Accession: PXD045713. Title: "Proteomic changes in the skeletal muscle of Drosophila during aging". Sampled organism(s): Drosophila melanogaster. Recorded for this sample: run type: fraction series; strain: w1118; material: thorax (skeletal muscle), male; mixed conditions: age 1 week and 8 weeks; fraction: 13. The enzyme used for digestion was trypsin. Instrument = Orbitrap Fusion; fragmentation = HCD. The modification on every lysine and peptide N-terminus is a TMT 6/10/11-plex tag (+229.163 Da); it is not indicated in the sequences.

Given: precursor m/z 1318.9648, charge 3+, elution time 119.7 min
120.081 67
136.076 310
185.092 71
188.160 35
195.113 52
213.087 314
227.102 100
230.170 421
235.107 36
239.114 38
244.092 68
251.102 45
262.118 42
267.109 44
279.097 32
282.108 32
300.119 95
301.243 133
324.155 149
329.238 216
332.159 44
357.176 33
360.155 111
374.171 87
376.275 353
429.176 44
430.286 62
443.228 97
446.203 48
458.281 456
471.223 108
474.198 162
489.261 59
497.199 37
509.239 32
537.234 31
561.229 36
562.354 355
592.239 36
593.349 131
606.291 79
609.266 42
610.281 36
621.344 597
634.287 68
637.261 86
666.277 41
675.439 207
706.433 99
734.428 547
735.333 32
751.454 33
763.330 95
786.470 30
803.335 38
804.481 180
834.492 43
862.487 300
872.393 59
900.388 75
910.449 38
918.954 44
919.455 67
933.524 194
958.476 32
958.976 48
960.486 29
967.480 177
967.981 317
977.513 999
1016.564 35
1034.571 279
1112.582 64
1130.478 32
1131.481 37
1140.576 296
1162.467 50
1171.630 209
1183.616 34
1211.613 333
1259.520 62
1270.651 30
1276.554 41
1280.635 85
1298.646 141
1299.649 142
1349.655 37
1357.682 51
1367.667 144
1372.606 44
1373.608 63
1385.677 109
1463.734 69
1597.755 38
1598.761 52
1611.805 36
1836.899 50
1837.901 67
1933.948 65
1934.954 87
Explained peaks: 376.275 [y1]; 562.354 [y2]; 675.439 [y3]; 804.481 [y4]; 933.524 [y5]; 1034.571 [y6]; 1171.630 [y7]; 1463.734 [y9]; 1836.899 [y12]; 918.954 [y12²⁺]; 1933.948 [y13]; 967.480 [y13²⁺]; 329.238 [b1]; 458.281 [b2]; 621.344 [b3]; 734.428 [b4]; 862.487 [b5]; 977.513 [b6]; 1140.576 [b7]; 1211.613 [b8]; 1298.646 [b9]; 1385.677 [b10]; 1597.755 [b12]; 786.470 [y4-H2O]; 1016.564 [y6-H2O]; 958.476 [y13-H2O²⁺]; 960.486 [b6-NH3]; 1280.635 [b9-H2O]; 1367.667 [b10-H2O]; 301.243 [a1]; 430.286 [a2]; 593.349 [a3]; 706.433 [a4]; 834.492 [a5]; 1112.582 [a7]; 1183.616 [a8]; 1270.651 [a9]; 1357.682 [a10]; 185.092 [internal SP]; 195.113 [internal PP]; 213.087 [internal PD]; 227.102 [internal PE]; 235.107 [internal YA]; 239.114 [internal HT]; 244.092 [internal QD]; 251.102 [internal DY-CO]; 262.118 [internal FN]; 267.109 [internal EH]; 279.097 [internal DY]; 282.108 [internal SPD-H2O]; 300.119 [internal SPD]; 324.155 [internal PPE]; 357.176 [internal IQD]; 360.155 [internal PDF]; 374.171 [internal PEF]; 471.223 [internal PPEF]; 474.198 [internal PDFN]; 497.199 [internal EHTE]; 537.234 [internal PEFY]; 634.287 [internal PPEFY]; 637.261 [internal PDFNY]; 666.277 [internal PEFYE]; 763.330 [internal PPEFYE]; 803.335 [internal PEFYEH]; 120.081 [immonium F]; 136.076 [immonium Y]; 230.170 [intact tag]; 919.455 [y12²⁺ isotope]; 958.976 [y13-H2O²⁺ isotope]; 967.981 [y13²⁺ isotope]; 1299.649 [b9 isotope]; 1598.761 [b12 isotope]; 1837.901 [y12 isotope]; 1934.954 [y13 isotope]
Candidate: VEYIQDYASSPDFNYPPEFYEHTEELWK, probability 0.99
Modified residues: only the fixed ones
Error: +0.2 ppm
Explained intensity: 90%
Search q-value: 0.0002
Source protein: G protein alpha s subunit (Galphas, P20354)
Taxon: Drosophila melanogaster